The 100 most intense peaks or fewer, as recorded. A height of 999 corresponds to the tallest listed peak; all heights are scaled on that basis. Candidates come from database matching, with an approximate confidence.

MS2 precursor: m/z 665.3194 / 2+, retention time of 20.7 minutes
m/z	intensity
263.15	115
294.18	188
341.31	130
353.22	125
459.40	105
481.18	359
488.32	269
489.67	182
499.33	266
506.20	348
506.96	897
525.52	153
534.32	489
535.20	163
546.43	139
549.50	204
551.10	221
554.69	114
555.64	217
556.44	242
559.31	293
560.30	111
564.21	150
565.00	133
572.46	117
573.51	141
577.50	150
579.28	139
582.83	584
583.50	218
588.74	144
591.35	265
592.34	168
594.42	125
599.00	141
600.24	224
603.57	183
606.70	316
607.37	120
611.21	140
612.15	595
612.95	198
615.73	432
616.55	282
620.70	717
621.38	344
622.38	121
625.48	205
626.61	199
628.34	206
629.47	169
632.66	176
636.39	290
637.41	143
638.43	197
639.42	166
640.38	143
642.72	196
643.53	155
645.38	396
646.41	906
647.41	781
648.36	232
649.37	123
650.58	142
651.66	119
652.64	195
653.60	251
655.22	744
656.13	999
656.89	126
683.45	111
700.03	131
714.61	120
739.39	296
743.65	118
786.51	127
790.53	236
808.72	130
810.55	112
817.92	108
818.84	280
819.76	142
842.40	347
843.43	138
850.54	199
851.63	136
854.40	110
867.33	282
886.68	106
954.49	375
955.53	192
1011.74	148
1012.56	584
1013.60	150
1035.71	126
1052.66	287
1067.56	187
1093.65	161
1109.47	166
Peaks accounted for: 488.32 [y5], 625.48 [y6 +H], 739.39 [y7 +N], 954.49 [y9 +SQ], 1067.56 [y10 +L], 534.32 [y10(2+)], 263.15 [b2 +FD], 591.35 [b5 +LSQ], 842.40 [b7 +NH], 1109.47 [b10 +PLG], 656.13 [parent-H2O(2+)], 843.43 [b7+i], 955.53 [y9+i]
Top candidate: FDLSQNHPLGMA (high)
PTMs: none
Bond coverage: 6 of 11
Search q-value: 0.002
Species: Homo sapiens
Observed mass: 1328.624 Da
Specificity: one end was not made by the enzyme
Residues the ladder does not order: F1-D2, S4-Q5, P8-G10, M11-A12

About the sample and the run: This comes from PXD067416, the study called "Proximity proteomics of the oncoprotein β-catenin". The sample material stems from Homo sapiens. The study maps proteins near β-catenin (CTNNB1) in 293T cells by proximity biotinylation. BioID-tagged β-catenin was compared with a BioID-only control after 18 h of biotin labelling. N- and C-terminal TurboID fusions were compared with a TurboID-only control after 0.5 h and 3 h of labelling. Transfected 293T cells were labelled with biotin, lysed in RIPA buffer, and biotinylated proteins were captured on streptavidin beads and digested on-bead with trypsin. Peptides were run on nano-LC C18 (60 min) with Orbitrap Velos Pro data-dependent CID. The sample: strain: HEK293T; material: cells, streptavidin pull-down of biotinylated proteins; treatment: biotin; dose: 50 µM biotin; time: 18 h biotin labelling; medium: DMEM with 10% fetal bovine serum. The protease here was trypsin. The measurements used LTQ Orbitrap Velos as the mass spectrometer and CID for fragmentation. MS2 resolution: low (0.5 m/z tolerance).